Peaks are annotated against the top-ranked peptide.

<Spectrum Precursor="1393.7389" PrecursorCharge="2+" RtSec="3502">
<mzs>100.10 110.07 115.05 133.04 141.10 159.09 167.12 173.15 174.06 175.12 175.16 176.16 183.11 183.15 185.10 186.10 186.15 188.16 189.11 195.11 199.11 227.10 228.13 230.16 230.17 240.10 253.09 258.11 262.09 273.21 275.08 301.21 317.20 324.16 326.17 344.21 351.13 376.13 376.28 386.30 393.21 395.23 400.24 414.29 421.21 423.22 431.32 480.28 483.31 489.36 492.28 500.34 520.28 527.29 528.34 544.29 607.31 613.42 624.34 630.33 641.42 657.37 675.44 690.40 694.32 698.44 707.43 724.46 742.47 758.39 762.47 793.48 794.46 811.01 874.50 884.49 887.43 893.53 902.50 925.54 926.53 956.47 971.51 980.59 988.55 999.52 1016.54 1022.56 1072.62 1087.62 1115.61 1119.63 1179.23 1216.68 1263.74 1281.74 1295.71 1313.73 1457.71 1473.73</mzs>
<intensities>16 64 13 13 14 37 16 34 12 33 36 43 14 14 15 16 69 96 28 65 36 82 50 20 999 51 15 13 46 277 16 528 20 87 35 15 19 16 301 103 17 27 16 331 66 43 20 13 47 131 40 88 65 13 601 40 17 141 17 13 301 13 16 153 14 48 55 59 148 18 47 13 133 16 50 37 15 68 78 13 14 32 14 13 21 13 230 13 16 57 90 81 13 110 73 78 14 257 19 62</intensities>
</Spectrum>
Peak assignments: 133.04 immonium C(cam), 159.09 immonium W, 167.12 internal-PP-CO, 195.11 internal-PP, 199.11 internal-PE-CO, 227.10 internal-PE, 228.13 internal-LN, 230.17 whole tag, 262.09 internal-TC(cam), 273.21 a1+, 275.08 internal-C(cam)N, 301.21 b1+, 324.16 internal-PPE, 326.17 internal-PEV, 376.13 internal-TC(cam)N, 376.28 y1+, 386.30 a2+, 414.29 b2+, 421.21 internal-PPPE, 423.22 internal-PPEV, 489.36 y2+, 500.34 a3+, 520.28 internal-PPPEV, 528.34 b3+, 607.31 internal-PPPEVS, 613.42 a4+, 641.42 b4+, 690.40 y3-NH3+, 707.43 y3+, 724.46 b5-H2O+, 742.47 b5+, 794.46 y4+, 874.50 a6+, 884.49 b6-H2O+, 893.53 y5+, 902.50 b6+, 988.55 a7+, 999.52 b7-NH3+, 1016.54 b7+, 1087.62 a8+, 1115.61 b8+, 1119.63 y7+, 1216.68 y8+, 1295.71 y9-H2O+, 1313.73 y9+, 1473.73 b11+
Shortlist: {"(tmt)-ALNLTC(cam)NVWGDPPPEVSW(diox)LK(tmt)": "90%"}
Modifications: a TMT 6/10/11-plex tag on the N-terminus, carbamidomethylation on C6, dioxidation on W18 and a TMT 6/10/11-plex tag on K20; Molecular formula: C121[13C]8H198N28[15N]2O36S; Monoisotopic mass: 2785.4515 Da; Precursor mass error: +4.2 ppm; Bonds covered: 16 of 19; Taxon: Mus musculus; Order not shown by the fragments: W9-D11, P14-E15

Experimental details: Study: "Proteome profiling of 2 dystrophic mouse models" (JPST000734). The sample was obtained from Mus musculus. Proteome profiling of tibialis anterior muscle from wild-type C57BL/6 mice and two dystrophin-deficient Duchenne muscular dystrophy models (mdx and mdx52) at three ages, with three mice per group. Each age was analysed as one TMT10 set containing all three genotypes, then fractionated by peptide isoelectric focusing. Sample conditions: strain: C57BL/6 background; material: tibialis anterior muscle; health: mixed: healthy and Duchenne muscular dystrophy models; time: 80 weeks of age; multiplexed genotypes: wild type, mdx, mdx52 (3 mice each); fraction: IEF fraction 41. The proteins underwent trypsin digestion. Which instrument and fragmentation? Q Exactive and HCD.